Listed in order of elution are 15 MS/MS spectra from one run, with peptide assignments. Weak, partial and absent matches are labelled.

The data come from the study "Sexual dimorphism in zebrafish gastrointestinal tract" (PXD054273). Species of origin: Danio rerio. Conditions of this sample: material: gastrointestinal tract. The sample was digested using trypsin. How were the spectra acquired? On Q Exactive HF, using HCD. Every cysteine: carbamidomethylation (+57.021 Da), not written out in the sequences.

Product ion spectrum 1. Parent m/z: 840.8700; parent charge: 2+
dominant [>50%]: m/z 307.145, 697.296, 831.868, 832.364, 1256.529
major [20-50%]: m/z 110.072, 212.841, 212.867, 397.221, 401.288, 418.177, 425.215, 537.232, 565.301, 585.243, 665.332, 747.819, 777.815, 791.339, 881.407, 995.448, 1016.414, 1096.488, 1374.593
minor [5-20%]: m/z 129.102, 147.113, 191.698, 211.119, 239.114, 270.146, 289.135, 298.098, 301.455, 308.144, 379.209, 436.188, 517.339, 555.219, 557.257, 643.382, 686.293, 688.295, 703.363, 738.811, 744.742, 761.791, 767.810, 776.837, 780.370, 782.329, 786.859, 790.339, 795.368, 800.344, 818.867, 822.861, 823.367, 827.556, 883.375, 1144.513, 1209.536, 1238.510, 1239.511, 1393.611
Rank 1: VSTHCTNTDKTECK (99%)
Mods: only the fixed ones
Precursor mass error: +0.7 ppm
Source protein: Tumor necrosis factor receptor superfamily member 6 (fas, A0ACD6B665)
Protein's organism: Danio rerio
Ions assigned:
110.072,imm(H)
129.102,y1-H2O
147.113,y1
211.119,int. TH-CO
239.114,int. TH
270.146,b3-H2O
289.135,y2-H2O
298.098,int. HC
307.145,y2
397.221,a4
418.177,y3-H2O
425.215,b4
436.188,y3
537.232,y4
585.243,b5
665.332,y5
686.293,b6
688.295,y11-H2O^2
697.296,y11^2
738.811,y12-H2O^2
747.819,y12^2
767.810,b13^2
782.329,b7-H2O
791.339,y13^2
800.344,b7
831.868,precursor-H2O^2
832.364,precursor-NH3^2
881.407,y7
883.375,b8-H2O
995.448,y8
1016.414,b9
1096.488,y9
1144.513,b10
1238.510,y10-H2O
1239.511,y10-NH3
1256.529,y10
1374.593,b12

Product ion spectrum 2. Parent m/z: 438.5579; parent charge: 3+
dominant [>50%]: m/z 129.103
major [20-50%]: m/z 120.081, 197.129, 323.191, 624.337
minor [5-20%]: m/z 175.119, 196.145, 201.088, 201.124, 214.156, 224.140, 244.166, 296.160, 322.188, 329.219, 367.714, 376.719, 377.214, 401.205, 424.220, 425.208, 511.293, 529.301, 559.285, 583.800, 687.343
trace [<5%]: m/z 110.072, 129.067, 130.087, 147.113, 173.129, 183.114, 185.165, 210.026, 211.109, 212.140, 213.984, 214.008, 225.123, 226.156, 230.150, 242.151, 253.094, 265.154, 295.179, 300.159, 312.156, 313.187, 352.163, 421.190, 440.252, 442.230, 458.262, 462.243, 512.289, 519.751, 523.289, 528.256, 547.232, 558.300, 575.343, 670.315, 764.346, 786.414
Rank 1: FKDHVQSNNPK (90%)
Mods: none
Precursor mass error: -0.4 ppm
Source protein: Pre-mRNA-processing factor 39 (prpf39, Q1JPZ7)
Protein's organism: Danio rerio
Ions assigned:
110.072,imm(H)
120.081,imm(F)
129.103,y1-H2O
130.087,y1-NH3
147.113,y1
226.156,y2-H2O
244.166,y2
462.243,y8^2
519.751,y9^2
528.256,b4
559.285,y5
583.800,y10^2
670.315,y6-NH3
687.343,y6
786.414,y7

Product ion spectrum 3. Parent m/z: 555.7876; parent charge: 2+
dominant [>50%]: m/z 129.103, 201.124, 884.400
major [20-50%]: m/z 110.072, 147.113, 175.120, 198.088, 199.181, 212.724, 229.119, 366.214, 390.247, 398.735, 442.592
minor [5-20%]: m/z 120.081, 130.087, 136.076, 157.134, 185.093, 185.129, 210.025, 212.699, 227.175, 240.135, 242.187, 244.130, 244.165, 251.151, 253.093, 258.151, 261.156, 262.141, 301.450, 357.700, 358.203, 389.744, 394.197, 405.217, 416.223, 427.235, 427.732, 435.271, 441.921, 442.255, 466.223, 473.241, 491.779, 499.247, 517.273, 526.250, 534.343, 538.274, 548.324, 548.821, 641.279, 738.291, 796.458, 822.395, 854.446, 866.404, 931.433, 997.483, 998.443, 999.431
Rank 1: IIDKDTYDK (99%)
Mods: none
Precursor mass error: +0.2 ppm
Source protein: Plectin (pleca, A0A8M9P1W1)
Protein's organism: Danio rerio
Ions assigned:
129.103,y1-H2O
130.087,y1-NH3
136.076,imm(Y)
147.113,y1
199.181,a2
227.175,b2
244.130,y2-H2O
262.141,y2
499.247,y8^2
526.250,y4
641.279,y5
884.400,y7
997.483,y8

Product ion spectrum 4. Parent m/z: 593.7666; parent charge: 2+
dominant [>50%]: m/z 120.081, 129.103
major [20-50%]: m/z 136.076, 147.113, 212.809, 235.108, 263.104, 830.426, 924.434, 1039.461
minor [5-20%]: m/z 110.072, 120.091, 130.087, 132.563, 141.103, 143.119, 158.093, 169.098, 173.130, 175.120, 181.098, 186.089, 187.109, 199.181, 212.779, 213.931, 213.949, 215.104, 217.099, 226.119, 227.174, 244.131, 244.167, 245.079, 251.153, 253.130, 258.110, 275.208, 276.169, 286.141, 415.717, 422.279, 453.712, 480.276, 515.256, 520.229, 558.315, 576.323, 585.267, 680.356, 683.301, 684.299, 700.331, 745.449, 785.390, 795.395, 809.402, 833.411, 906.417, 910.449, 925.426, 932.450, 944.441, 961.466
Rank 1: FDEDEEFKK (99%)
Mods: none
Precursor mass error: -0.3 ppm
Source protein: Arginine--tRNA ligase, cytoplasmic (rars1, Q7ZVF4)
Protein's organism: Danio rerio
Ions assigned:
120.081,imm(F)
129.103,y1-H2O
130.087,y1-NH3
147.113,y1
235.108,a2
263.104,b2
275.208,y2
422.279,y3
453.712,y7-H2O^2
520.229,y8^2
680.356,y5
795.395,y6
906.417,y7-H2O
924.434,y7
1039.461,y8

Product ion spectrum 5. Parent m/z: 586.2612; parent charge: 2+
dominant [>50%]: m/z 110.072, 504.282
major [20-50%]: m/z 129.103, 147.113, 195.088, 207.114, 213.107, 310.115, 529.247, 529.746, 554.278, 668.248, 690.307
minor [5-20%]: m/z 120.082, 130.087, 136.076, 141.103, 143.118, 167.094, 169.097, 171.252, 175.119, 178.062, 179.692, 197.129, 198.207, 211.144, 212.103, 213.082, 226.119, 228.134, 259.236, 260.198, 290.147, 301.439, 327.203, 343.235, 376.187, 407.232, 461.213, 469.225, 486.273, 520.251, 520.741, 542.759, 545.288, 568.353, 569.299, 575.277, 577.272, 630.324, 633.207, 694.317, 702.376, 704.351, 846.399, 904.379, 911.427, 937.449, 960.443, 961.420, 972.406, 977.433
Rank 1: GHDWGDPPYK (98%)
Mods: none
Precursor mass error: -1.3 ppm
Source protein: Sushi domain-containing protein 2 isoform X1 (susd2, A0AC58JNN6)
Protein's organism: Danio rerio
Ions assigned:
110.072,imm(H)
129.103,y1-H2O
130.087,y1-NH3
136.076,imm(Y)
147.113,y1
167.094,a2
195.088,b2
310.115,b3
407.232,y3
486.273,y4-H2O
504.282,y4
668.248,b6
977.433,y8

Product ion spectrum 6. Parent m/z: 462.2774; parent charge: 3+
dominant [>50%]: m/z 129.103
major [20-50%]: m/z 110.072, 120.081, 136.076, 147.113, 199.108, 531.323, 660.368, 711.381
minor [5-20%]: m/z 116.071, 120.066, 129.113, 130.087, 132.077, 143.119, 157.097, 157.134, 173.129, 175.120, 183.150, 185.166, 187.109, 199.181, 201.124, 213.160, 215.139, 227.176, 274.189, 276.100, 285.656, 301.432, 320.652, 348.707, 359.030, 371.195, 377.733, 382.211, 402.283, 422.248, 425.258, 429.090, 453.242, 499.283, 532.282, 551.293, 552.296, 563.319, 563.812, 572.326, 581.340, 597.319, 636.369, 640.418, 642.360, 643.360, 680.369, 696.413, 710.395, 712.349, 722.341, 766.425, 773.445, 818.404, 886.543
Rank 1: IKQELLEEVRK (99%)
Mods: none
Precursor mass error: +1.3 ppm
Source protein: Vasodilator-stimulated phosphoprotein (vaspb, Q1LVK6)
Protein's organism: Danio rerio
Ions assigned:
129.103,y1-H2O
129.113,imm(R)
130.087,y1-NH3
147.113,y1
371.195,int. QEL
402.283,y3
499.283,b4
531.323,y4
563.319,y9-H2O^2
563.812,y9-NH3^2
572.326,y9^2
636.369,y10^2
642.360,y5-H2O
660.368,y5
773.445,y6
886.543,y7

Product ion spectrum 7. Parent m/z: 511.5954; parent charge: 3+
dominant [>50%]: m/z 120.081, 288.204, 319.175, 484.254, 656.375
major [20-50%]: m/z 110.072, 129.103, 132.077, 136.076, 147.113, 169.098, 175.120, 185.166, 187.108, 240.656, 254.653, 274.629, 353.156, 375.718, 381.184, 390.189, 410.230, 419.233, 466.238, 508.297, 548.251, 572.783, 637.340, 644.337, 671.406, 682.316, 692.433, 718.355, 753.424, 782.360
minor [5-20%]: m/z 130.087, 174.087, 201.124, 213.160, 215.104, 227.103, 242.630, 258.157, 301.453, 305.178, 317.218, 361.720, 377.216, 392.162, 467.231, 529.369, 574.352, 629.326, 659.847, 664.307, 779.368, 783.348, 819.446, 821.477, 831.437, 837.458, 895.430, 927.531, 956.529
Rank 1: VDPFM[+15.9949]ANAPAEVKK (90%)
Mods: oxidation on M5
Precursor mass error: -4.0 ppm
Source protein: Translationally-controlled tumor protein homolog (tpt1, Q9DGK4)
Protein's organism: Danio rerio
Ions assigned:
120.081,imm(F)
129.103,y1-H2O
130.087,y1-NH3
147.113,y1
187.108,a2
215.104,b2
574.352,y5
659.847,y12^2
671.406,y6
895.430,b9-CH4SO
927.531,y9

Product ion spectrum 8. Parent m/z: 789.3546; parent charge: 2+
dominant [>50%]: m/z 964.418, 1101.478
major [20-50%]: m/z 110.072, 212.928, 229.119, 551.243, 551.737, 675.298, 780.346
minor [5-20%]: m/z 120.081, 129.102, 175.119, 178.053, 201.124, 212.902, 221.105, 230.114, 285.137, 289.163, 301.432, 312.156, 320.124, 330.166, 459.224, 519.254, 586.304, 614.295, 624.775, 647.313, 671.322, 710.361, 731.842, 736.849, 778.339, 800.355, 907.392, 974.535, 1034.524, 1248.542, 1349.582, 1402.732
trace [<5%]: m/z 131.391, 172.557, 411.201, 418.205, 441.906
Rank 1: DLTFHGEMQTENR (99%)
Mods: none
Precursor mass error: +0.4 ppm
Source protein: Sucrase-isomaltase, intestinal (si, A0AC58HWA7)
Protein's organism: Danio rerio
Ions assigned:
110.072,imm(H)
120.081,imm(F)
175.119,y1
201.124,a2
229.119,b2
230.114,int. QT
285.137,int. FH
289.163,y2
312.156,b3-H2O
330.166,b3
418.205,y3
459.224,b4-H2O
519.254,y4
551.243,y9^2
586.304,a5
614.295,b5
624.775,y10^2
647.313,y5
671.322,b6
675.298,y11^2
731.842,y12^2
780.346,precursor-H2O^2
800.355,b7
907.392,y7
964.418,y8
1101.478,y9
1248.542,y10
1349.582,y11

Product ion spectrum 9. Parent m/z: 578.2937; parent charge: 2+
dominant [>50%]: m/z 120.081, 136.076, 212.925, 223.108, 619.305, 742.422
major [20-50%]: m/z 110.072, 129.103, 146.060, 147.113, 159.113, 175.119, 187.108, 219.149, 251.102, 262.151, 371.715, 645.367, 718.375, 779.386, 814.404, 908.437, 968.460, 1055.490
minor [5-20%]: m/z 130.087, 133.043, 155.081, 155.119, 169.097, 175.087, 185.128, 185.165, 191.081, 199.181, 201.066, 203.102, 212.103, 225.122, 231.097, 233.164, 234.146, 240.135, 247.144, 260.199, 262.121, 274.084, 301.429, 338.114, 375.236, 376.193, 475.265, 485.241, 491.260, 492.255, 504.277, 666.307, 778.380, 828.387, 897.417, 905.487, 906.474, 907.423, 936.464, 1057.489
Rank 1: SYYPGIVSNR (99%)
Mods: none
Precursor mass error: +0.7 ppm
Source protein: ATP-binding cassette sub-family C member 3 isoform X1 (abcc3, A0A8M3AXY3)
Protein's organism: Danio rerio
Ions assigned:
136.076,imm(Y)
175.119,y1
223.108,a2
251.102,b2
371.715,y7^2
376.193,y3
475.265,y4
645.367,y6
742.422,y7
905.487,y8

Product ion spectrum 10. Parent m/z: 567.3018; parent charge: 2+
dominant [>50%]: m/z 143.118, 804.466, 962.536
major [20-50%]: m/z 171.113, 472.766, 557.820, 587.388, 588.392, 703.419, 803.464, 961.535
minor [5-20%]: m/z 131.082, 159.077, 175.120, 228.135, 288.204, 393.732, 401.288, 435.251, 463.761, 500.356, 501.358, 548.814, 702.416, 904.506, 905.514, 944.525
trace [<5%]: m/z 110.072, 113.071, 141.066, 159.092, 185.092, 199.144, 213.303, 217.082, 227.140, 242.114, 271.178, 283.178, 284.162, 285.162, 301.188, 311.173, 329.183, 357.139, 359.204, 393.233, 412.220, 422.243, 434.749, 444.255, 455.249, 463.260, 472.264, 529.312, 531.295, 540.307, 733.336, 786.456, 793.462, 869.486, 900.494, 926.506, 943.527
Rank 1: NREWM[+15.9949]LIR (45%); NPETGSIFIR (15%)
Ions assigned for the leading candidate:
159.092,imm(W)
175.120,y1
271.178,y2-NH3
288.204,y2
401.288,y3
531.295,y4-NH3
Looks chimeric with: GLGTTDSVLIR (2+, m/z 566.32): b2 171.113, b3 228.135, b4 329.183, y4 500.356, y5 587.388, y6 702.416, y7 803.464, y8 904.506, y9 961.535

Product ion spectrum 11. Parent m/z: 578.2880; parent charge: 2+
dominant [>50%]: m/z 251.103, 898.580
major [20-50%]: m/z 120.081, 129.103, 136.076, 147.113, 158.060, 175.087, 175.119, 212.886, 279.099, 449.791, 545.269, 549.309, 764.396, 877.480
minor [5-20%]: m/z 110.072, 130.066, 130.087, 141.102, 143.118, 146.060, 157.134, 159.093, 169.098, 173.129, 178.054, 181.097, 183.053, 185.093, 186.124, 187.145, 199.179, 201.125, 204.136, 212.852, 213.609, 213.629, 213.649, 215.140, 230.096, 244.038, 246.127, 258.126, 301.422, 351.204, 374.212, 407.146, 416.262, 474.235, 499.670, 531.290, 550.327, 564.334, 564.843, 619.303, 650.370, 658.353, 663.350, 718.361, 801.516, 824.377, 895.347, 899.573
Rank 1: DYITNPTFGK (99%)
Mods: none
Precursor mass error: +0.6 ppm
Source protein: Transmembrane protein 161B (tmem161b, Q7SY10)
Protein's organism: Danio rerio
Ions assigned:
120.081,imm(F)
129.103,y1-H2O
130.087,y1-NH3
136.076,imm(Y)
147.113,y1
186.124,y2-H2O
204.136,y2
251.103,a2
279.099,b2
351.204,y3
531.290,y5-H2O
549.309,y5
663.350,y6
764.396,y7
877.480,y8

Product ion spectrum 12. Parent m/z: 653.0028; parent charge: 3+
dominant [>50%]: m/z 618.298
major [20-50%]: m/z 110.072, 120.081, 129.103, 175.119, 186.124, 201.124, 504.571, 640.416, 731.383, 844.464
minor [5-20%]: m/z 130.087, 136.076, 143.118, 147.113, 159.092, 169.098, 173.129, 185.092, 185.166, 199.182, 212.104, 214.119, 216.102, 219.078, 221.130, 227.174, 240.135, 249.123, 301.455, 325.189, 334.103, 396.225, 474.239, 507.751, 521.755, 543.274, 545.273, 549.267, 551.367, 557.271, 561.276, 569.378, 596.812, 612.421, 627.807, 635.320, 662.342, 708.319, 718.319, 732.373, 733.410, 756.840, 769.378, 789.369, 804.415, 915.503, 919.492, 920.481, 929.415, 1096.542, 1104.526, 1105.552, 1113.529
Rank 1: CSQDKVPNIALLGSGGGQR (99%)
Mods: only the fixed ones
Precursor mass error: +1.0 ppm
Ions assigned:
175.119,y1
325.189,int. PNI
396.225,int. PNIA
474.239,y5
521.755,b9^2
557.271,b10^2
561.276,y6
618.298,y7
718.319,b6
731.383,y8
844.464,y9
915.503,y10
929.415,b8
1113.529,b10

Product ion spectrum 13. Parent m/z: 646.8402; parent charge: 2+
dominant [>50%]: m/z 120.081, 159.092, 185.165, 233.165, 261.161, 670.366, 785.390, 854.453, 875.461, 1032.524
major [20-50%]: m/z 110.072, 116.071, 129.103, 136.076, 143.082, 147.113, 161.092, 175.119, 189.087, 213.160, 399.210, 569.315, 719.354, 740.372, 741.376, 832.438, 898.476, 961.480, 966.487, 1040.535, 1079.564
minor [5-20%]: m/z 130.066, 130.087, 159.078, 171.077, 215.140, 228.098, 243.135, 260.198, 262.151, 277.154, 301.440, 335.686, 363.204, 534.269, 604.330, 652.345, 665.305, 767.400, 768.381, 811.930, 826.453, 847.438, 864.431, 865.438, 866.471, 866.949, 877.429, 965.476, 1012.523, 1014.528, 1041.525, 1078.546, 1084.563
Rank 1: FLAELDTNEIK (99%)
Mods: none
Precursor mass error: -0.1 ppm
Source protein: Aminopeptidase NAALADL1 (naaladl1, A2BGQ8)
Protein's organism: Danio rerio
Ions assigned:
120.081,imm(F)
129.103,y1-H2O
130.087,y1-NH3
147.113,y1
233.165,a2
260.198,y2
261.161,b2
604.330,y5
719.354,y6
832.438,y7
961.480,y8
1014.528,y9-H2O
1032.524,y9

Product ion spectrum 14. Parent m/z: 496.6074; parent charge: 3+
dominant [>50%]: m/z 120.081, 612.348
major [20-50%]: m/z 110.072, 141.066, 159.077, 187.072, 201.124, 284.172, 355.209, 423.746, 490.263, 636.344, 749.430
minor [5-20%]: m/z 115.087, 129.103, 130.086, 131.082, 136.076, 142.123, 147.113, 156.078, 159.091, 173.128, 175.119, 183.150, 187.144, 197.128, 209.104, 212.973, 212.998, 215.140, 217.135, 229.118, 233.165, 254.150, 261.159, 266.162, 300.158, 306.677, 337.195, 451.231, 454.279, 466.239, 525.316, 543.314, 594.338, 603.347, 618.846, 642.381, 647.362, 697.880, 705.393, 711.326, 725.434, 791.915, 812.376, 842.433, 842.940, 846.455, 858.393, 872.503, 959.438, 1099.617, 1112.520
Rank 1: SLKDVVNELTQNK (99%)
Mods: none
Precursor mass error: +0.8 ppm
Source protein: All-trans-retinol 13,14-reductase (retsat.1, A0JMQ8)
Protein's organism: Danio rerio
Ions assigned:
129.103,y1-H2O
130.086,y1-NH3
131.082,y2^2
147.113,y1
173.128,a2
201.124,b2
261.159,y2
490.263,y4
543.314,b5
603.347,y5
642.381,b6
Looks chimeric with: ADLTGMTGHGGLFLSAVAHK (4+, m/z 496.51): b2 187.072, y2 284.172, b3 300.158, y3 355.209, y4 454.279, y5 525.316, y6 612.348, y7 725.434, y8 872.503

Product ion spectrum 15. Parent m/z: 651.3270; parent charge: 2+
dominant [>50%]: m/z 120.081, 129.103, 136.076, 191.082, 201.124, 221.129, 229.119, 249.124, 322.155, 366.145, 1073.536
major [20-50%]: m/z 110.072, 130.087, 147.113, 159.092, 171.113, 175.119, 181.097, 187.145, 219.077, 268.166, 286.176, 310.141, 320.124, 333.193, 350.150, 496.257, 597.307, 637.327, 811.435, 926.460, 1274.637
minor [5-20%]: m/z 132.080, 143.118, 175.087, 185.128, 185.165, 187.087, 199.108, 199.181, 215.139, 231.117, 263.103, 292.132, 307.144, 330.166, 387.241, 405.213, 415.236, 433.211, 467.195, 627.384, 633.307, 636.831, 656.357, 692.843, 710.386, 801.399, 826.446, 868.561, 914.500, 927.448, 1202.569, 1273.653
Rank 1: VEFDTLTYWK (99%)
Mods: none
Precursor mass error: +4.2 ppm
Source protein: Transthyretin (ttr, B8JLL8)
Protein's organism: Danio rerio
Ions assigned:
120.081,imm(F)
129.103,y1-H2O
130.087,y1-NH3
136.076,imm(Y)
147.113,y1
159.092,imm(W)
201.124,a2
229.119,b2
330.166,int. DTL
333.193,y2
496.257,y3
597.307,y4
710.386,y5
811.435,y6
926.460,y7
1073.536,y8
1202.569,y9